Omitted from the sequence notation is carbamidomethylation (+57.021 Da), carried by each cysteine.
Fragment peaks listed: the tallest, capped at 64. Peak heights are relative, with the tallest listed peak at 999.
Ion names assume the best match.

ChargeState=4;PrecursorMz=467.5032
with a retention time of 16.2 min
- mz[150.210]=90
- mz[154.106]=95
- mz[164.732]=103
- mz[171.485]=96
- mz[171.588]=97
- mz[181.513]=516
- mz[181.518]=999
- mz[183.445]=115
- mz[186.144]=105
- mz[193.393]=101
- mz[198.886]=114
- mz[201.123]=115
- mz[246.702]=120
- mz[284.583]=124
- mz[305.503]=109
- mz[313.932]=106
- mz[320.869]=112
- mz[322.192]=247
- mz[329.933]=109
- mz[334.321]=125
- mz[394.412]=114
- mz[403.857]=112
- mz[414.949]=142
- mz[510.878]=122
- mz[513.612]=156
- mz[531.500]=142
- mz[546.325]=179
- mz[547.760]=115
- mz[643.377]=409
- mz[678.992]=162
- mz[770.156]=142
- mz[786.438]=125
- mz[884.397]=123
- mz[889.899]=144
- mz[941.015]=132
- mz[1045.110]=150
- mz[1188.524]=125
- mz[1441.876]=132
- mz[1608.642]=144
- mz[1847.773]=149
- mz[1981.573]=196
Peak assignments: b2 = 201.123; y6(2+) = 322.192; y16(3+) = 513.612; y5 = 546.325; b12-NH3(2+) = 547.760; y6 = 643.377
Assignment: ISQGAKPGEGGELPGDKVK
Chance of being right: 0.60
Observed mass: 1865.984 Da

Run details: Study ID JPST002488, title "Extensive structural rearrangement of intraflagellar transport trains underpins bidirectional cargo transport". Species: Chlamydomonas reinhardtii. Experimental condition: strain: CC-4422 (dhc1b-3, mt+); genotype: dhc1b-3 temperature-sensitive dynein-2 heavy chain mutant; material: cilia; treatment: 34 °C for 10 hours, in situ DSSO cross-linking; medium: Tris-acetate-phosphate (TAP); extract: DSSO cross-linked peptides, size exclusion chromatography fraction; fraction: SEC C4. The protease used was trypsin. Source instrument: Orbitrap Eclipse.